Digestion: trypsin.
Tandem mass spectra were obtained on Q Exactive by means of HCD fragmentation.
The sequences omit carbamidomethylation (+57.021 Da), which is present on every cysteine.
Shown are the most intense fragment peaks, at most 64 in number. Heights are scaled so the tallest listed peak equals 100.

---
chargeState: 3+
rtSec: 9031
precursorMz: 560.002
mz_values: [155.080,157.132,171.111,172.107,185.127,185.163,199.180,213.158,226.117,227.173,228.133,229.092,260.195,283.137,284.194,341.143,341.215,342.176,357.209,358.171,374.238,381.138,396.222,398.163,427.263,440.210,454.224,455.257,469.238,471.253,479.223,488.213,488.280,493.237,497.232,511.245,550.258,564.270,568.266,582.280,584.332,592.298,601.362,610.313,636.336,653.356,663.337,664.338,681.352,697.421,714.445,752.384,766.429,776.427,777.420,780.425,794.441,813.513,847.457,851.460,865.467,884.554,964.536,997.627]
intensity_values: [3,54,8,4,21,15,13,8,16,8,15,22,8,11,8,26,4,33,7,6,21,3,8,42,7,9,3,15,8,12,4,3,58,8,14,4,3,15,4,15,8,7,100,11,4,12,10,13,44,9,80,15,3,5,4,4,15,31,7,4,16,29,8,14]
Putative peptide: AIGPQDVLAVLLNNLK (0.99)
Matched intensity: 86%
Bond coverage: 10 of 15
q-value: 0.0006
Observed mass: 1676.984 Da
Peak assignments:
260.195  y2
374.238  y3
488.280  y4
601.362  y5
714.445  y6
813.513  y7
884.554  y8
997.627  y9
185.127  b2
582.280  b6
681.352  b7
794.441  b8
865.467  b9
964.536  b10
357.209  y3-NH3
471.253  y4-NH3
584.332  y5-NH3
697.421  y6-NH3
564.270  b6-H2O
663.337  b7-H2O
776.427  b8-H2O
847.457  b9-H2O
157.132  a2
653.356  a7
155.080  int GP
171.111  int IG
185.163  int VL-CO
199.180  int LL-CO
213.158  int VL
226.117  int PQ
227.173  int LL
228.133  int LN
229.092  int NN
283.137  int GPQ
284.194  int VLA
341.143  int PQD
341.215  int LLN
342.176  int LNN
396.222  int IGPQ
398.163  int GPQD
440.210  int PQDV
455.257  int LLNN